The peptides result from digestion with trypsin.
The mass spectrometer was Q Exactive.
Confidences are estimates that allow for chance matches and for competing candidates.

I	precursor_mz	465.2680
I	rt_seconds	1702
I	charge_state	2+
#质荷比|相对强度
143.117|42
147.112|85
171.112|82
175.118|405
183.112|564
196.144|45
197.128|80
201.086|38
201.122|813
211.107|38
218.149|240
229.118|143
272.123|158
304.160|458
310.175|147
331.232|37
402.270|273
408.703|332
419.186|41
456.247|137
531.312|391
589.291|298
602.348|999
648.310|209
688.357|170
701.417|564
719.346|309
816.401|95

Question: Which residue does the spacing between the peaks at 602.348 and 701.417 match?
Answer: The difference is 99.069, which corresponds to valine (V), residue mass 99.068.

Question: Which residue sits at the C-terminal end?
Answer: Lysine, K.

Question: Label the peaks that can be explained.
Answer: 143.117 -> VA-CO internal, 147.112 -> y1+, 171.112 -> VA internal, 201.086 -> AQ[+0.9840] internal, 201.122 -> a2+, 211.107 -> b2-H2O+, 218.149 -> y2+, 229.118 -> b2+, 272.123 -> AQ[+0.9840]A internal, 310.175 -> b3-H2O+, 331.232 -> y3+, 402.270 -> y4+, 531.312 -> y5+, 602.348 -> y6+, 701.417 -> y7+

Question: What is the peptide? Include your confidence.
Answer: EVVAQ[+0.9840]ALAK, probability 99%